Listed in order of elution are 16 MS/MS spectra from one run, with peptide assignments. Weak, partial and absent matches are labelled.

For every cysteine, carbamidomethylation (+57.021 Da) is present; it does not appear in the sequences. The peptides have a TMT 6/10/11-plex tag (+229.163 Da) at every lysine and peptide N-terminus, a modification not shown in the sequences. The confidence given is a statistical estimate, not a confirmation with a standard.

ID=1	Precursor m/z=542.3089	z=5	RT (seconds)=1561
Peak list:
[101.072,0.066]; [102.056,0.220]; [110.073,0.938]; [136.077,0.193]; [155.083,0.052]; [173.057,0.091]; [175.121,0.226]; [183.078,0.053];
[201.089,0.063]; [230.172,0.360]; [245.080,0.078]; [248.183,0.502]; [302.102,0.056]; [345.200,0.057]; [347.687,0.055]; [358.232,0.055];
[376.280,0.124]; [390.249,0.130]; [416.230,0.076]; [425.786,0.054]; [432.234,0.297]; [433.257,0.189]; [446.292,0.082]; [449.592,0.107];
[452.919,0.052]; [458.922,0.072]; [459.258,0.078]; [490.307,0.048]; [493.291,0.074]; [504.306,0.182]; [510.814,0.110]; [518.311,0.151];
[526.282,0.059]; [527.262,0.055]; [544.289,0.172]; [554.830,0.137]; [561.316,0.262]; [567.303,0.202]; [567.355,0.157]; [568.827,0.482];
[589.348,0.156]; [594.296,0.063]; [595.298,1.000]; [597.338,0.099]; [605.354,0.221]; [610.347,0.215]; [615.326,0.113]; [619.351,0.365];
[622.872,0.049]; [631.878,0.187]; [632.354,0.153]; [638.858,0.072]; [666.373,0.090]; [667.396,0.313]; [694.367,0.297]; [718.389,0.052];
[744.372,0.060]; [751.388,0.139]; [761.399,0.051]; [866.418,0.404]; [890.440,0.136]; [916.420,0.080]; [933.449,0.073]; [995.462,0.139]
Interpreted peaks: none made
Putative peptide: no peptide assigned
Observed mass: 2706.508 Da

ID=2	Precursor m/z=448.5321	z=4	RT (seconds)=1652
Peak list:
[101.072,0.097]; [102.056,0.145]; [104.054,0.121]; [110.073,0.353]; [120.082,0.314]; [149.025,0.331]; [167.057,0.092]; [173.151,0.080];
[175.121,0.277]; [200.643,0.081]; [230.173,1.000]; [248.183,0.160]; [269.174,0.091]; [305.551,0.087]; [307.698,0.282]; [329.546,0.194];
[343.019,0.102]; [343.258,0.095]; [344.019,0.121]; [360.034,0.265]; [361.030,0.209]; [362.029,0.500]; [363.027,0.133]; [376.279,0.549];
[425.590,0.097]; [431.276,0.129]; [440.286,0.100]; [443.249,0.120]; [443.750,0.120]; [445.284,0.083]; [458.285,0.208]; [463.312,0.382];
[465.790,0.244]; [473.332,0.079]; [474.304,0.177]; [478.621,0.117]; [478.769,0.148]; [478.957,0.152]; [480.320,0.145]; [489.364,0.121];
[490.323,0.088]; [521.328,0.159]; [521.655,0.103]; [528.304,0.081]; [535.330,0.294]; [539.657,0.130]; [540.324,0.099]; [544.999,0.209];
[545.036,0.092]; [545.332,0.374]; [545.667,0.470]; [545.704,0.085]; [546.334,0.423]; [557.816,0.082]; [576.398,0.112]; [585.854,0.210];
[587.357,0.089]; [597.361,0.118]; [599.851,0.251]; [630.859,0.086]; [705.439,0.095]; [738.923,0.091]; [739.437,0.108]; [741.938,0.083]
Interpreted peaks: 230.17 = tag ion, 376.28 = y1, 463.31 = y2, 535.33 = b5-NH3++, 599.85 = b6-NH3++, 465.79 = b4++, 458.29 = b2, 102.06 = Imm-E, 431.28 = y5++, 576.40 = y3, 343.26 = b1, 705.44 = y4, 445.28 = y7+++
Putative peptide: LDKDREISK (confidence 0.95)
Intensity explained: 30% | From protein: Protein POF1B (Pof1b, Q8K4L4) | Location: 467-475 | Observed mass: 1790.099 Da

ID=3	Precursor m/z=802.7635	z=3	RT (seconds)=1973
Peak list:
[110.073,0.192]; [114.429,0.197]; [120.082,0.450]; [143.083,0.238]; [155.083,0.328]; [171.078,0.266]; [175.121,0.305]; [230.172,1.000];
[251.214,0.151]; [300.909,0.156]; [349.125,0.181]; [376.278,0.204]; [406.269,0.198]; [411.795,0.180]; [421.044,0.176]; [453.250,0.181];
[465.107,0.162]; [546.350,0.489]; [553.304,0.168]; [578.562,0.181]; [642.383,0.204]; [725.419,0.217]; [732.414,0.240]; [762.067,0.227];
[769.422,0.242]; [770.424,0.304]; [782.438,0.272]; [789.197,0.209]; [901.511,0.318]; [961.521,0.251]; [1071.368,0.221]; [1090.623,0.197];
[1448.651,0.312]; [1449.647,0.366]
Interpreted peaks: none made
Putative peptide: unidentified
Observed mass: 2405.269 Da

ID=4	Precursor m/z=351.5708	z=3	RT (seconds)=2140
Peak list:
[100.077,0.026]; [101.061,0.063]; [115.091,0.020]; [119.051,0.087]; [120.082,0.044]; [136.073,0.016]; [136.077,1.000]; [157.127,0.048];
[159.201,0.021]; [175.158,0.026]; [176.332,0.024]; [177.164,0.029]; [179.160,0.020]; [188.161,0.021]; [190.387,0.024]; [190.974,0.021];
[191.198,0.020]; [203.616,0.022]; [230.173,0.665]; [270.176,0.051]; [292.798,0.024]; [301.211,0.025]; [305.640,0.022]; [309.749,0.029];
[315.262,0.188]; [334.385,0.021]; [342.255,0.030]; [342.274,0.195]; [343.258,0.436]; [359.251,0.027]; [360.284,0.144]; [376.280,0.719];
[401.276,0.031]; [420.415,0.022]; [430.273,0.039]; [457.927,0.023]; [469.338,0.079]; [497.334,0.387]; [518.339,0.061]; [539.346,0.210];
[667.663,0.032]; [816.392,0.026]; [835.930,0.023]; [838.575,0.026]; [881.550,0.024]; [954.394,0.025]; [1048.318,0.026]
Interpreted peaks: none made
Putative peptide: unassigned
Observed mass: 1051.691 Da

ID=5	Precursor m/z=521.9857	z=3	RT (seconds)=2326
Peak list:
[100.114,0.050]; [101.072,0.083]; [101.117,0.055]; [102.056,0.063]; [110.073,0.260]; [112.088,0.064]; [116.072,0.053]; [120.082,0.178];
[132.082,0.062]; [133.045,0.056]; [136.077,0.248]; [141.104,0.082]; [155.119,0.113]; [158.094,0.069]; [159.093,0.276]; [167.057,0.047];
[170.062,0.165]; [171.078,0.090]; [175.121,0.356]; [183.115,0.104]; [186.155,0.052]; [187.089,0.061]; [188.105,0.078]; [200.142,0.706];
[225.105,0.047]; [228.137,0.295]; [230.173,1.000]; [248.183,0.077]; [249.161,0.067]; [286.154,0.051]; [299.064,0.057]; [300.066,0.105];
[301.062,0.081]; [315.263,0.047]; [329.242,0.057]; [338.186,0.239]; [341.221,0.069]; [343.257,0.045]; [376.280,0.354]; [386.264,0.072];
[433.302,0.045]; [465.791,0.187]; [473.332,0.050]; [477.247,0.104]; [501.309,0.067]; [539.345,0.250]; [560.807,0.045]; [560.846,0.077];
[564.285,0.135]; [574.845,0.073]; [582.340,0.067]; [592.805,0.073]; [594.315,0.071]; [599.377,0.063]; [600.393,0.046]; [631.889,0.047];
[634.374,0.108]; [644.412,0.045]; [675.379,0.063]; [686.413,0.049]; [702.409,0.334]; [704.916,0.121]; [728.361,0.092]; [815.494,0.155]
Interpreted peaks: 230.17 = tag ion, 175.12 = y1, 465.79 = b4++, 120.08 = Imm-F, 634.37 = y5, 101.07 = Imm-Q, 574.85 = b6++, 158.09 = y1-NH3, 501.31 = b5++, 112.09 = Imm-R-NH3, 102.06 = Imm-E, 329.24 = b1, 286.15 = y2-NH3, 686.41 = b8-H2O++
Putative peptide: VKEDAFLQR (confidence 0.70)
Observed mass: 1562.935 Da

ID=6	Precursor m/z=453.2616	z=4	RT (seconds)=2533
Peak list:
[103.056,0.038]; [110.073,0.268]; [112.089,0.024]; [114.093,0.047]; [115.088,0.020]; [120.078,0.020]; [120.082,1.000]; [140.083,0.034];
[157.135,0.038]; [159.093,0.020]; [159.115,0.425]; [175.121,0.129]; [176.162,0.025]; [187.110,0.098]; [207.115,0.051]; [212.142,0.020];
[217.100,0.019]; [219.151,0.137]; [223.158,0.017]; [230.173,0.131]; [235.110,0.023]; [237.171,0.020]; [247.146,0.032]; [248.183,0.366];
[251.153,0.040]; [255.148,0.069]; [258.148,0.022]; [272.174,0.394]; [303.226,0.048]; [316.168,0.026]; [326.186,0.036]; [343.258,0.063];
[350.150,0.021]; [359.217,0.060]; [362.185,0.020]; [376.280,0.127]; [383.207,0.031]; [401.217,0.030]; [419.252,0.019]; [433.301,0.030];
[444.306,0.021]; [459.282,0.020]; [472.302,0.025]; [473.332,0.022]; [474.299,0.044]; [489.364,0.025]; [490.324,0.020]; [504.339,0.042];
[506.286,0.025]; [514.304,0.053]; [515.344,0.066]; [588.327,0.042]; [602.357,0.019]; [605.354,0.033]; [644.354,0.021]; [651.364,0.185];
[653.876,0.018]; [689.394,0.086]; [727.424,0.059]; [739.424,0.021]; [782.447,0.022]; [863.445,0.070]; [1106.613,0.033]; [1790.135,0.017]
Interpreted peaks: 120.08 = Imm-F, 159.12 = internal SV-CO, 272.17 = y2, 110.07 = Imm-H, 651.36 = y5, 230.17 = tag ion, 175.12 = y1, 187.11 = internal SV, 863.45 = y7, 255.15 = y2-NH3, 514.30 = y4, 207.12 = internal FS-CO, 251.15 = internal HL, 326.19 = y5++, 383.21 = y3-H2O, 401.22 = y3, 112.09 = Imm-R-NH3, 235.11 = internal FS, 258.15 = internal SVA, 350.15 = internal PDH, 217.10 = internal FS-H2O, 223.16 = internal HL-CO
Putative peptide: VFSVAITPDHLEPR (confidence 0.90)
Intensity explained: 62% | From protein: Collagen alpha-1(VI) chain (Col6a1, Q04857) | Location: 185-198 | Observed mass: 1809.017 Da

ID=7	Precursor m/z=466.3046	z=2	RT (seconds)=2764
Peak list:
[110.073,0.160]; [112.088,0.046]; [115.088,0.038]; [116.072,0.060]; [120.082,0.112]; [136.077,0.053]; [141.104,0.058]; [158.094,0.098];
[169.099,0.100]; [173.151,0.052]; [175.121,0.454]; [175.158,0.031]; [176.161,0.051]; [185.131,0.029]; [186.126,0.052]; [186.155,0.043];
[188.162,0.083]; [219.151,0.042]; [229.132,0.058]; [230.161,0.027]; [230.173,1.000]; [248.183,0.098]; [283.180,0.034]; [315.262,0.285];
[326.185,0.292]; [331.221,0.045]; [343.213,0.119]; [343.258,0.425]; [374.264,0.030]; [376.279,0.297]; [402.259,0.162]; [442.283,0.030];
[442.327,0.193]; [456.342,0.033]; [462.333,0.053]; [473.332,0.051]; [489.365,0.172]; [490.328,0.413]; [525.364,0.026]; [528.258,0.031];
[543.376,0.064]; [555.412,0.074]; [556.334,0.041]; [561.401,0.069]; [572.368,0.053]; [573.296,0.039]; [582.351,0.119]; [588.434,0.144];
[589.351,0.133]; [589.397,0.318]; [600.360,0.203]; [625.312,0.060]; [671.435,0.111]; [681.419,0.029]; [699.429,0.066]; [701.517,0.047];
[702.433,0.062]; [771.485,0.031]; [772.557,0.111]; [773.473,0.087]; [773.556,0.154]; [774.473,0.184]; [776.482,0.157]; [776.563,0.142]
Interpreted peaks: none made
Putative peptide: unassigned
Observed mass: 930.595 Da

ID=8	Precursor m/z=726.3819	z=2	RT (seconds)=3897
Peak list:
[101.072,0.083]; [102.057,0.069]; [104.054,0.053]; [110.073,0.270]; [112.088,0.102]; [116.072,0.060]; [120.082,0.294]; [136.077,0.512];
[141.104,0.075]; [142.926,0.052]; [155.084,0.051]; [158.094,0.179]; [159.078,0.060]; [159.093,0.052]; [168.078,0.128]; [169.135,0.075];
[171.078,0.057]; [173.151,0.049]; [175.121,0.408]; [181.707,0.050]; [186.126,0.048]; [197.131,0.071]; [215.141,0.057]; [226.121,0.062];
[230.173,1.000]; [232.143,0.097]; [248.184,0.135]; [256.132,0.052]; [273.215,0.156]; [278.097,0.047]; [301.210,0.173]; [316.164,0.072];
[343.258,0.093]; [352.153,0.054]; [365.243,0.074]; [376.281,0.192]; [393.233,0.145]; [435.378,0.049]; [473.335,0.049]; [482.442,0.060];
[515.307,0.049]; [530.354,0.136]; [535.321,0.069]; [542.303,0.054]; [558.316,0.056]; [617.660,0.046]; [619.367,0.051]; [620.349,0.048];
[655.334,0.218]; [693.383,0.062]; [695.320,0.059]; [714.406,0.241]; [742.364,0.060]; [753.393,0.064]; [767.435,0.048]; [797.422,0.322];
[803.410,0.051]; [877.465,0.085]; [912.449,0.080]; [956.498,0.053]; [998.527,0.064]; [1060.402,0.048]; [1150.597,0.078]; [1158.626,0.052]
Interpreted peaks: none made
Putative peptide: unknown
Observed mass: 1450.749 Da

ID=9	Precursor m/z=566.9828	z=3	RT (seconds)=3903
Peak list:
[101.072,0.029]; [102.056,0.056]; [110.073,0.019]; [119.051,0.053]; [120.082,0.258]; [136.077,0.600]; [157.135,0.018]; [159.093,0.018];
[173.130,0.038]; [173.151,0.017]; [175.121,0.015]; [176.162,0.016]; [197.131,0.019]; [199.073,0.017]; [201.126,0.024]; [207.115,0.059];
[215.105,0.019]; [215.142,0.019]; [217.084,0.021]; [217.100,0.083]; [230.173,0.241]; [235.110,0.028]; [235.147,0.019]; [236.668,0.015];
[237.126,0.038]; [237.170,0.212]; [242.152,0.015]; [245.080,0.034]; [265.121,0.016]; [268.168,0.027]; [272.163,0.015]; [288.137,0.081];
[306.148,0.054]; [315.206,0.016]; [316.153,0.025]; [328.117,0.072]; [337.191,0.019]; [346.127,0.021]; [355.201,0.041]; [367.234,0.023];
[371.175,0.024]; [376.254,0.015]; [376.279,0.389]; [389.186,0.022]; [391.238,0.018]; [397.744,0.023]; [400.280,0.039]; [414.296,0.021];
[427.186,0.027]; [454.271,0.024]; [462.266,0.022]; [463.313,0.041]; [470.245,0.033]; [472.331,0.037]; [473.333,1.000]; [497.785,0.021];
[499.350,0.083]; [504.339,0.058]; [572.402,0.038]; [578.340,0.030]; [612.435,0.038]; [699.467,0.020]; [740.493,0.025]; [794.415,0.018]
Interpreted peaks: none made
Putative peptide: none found
Observed mass: 1697.927 Da

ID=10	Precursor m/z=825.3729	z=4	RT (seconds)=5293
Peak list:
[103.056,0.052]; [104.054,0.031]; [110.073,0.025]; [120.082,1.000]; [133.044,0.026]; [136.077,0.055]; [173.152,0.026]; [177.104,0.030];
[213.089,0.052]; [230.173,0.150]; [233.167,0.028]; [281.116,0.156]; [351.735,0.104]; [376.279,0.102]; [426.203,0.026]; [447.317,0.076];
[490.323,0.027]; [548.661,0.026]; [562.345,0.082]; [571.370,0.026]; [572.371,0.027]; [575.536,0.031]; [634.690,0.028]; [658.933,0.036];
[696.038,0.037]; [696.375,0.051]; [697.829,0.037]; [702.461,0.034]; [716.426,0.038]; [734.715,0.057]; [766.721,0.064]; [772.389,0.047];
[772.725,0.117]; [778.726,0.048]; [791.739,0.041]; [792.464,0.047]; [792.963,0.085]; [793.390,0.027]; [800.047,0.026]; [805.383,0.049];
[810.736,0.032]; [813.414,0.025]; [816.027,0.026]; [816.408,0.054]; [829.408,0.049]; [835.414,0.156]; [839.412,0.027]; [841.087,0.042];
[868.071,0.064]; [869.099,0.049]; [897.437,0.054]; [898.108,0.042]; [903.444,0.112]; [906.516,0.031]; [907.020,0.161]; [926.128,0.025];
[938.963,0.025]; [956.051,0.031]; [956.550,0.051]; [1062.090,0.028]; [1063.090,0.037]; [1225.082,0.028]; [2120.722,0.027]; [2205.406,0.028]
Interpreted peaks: none made
Putative peptide: unassigned
Observed mass: 3297.462 Da

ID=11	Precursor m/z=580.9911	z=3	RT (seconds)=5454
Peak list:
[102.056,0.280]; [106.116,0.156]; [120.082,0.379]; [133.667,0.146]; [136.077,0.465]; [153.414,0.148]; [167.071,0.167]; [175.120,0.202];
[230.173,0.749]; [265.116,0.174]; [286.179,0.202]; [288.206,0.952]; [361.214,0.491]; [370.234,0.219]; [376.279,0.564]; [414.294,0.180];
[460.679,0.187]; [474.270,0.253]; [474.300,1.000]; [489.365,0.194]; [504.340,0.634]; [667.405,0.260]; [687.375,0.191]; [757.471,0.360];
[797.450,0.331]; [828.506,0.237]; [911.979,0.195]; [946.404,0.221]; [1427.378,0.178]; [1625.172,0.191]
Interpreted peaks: 474.30 = b2, 288.21 = y2, 230.17 = tag ion, 361.21 = b1, 797.45 = b5, 102.06 = Imm-E, 474.27 = y4, 175.12 = y1
Putative peptide: MLPPEIELDADLR (confidence 0.95)
Intensity explained: 43% | From protein: Titin (Ttn, A2ASS6) | Location: 23644-23656 | Observed mass: 1739.951 Da
Apparently also in the isolation window: LALETALMYGAK (3+), giving 376.28 = y1, 414.29 = b2, 504.34 = y3, 667.41 = y4, 757.47 = b5, 828.51 = b6

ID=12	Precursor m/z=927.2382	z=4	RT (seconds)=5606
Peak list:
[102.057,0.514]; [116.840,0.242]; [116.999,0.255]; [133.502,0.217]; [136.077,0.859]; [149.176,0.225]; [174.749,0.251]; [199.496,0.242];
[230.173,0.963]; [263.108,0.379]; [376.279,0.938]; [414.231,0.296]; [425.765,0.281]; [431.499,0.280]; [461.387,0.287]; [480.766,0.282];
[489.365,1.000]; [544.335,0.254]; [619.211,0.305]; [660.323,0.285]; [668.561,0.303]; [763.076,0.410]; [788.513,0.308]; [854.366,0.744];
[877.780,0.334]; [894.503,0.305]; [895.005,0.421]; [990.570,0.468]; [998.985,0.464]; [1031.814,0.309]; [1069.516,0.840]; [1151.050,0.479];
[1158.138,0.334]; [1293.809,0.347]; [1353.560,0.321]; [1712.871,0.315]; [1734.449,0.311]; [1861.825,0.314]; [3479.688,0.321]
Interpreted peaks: none made
Putative peptide: no confident match
Observed mass: 3704.924 Da

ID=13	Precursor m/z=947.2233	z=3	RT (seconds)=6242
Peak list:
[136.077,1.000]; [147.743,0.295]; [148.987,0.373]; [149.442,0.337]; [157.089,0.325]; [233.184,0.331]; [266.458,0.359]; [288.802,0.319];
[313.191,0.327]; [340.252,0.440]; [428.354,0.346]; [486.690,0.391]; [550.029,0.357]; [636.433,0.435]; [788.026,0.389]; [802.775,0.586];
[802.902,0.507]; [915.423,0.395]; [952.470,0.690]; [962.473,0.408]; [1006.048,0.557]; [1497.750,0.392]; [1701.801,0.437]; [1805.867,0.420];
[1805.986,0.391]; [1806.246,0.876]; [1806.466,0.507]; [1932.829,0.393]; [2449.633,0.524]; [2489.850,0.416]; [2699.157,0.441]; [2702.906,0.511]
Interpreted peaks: none made
Putative peptide: unassigned
Observed mass: 2838.648 Da

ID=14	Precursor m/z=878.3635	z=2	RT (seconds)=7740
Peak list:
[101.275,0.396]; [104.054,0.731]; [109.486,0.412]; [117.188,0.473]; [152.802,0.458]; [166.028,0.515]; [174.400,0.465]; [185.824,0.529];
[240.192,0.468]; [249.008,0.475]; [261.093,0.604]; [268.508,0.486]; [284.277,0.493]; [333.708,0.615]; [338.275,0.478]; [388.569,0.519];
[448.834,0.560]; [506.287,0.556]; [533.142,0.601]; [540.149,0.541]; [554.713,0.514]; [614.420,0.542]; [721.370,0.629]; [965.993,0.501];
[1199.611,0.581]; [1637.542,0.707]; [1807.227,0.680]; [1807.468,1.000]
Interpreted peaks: none made
Putative peptide: not identified
Observed mass: 1754.712 Da

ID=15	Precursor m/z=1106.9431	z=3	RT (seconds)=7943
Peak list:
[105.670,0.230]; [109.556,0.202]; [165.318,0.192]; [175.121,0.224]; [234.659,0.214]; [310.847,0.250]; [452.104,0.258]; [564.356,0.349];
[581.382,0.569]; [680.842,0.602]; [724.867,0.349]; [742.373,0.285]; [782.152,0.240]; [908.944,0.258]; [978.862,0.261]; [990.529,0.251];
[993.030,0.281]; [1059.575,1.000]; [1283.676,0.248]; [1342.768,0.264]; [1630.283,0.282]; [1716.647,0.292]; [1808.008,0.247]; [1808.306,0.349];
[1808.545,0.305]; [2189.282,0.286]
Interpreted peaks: none made
Putative peptide: unassigned
Observed mass: 3317.807 Da

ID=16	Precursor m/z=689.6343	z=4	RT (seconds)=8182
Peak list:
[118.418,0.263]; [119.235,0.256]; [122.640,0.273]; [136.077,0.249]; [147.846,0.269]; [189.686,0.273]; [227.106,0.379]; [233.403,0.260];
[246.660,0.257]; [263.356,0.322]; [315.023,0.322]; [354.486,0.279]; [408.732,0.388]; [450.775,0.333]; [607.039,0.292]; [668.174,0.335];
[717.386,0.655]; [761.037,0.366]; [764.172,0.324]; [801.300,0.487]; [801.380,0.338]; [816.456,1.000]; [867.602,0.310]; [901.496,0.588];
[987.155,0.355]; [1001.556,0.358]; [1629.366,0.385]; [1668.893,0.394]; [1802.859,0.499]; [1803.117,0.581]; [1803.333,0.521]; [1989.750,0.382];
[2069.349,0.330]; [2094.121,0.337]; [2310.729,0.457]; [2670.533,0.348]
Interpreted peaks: 816.46 = b6, 717.39 = b5, 901.50 = y8
Putative peptide: MGVEAVIALLEATPETPACVVSLR (confidence 0.60)
Observed mass: 2754.508 Da

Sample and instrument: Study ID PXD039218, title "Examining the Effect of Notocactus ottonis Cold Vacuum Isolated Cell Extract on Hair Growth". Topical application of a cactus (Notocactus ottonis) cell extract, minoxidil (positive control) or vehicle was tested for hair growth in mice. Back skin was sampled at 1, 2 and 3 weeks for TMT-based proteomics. Experimental condition: organism: Mus musculus; material: skin; treatment: vehicle (propylene glycol, ethanol, water); time: 1 week; fraction: 4. Proteins were digested with trypsin. Acquired on Q Exactive with HCD.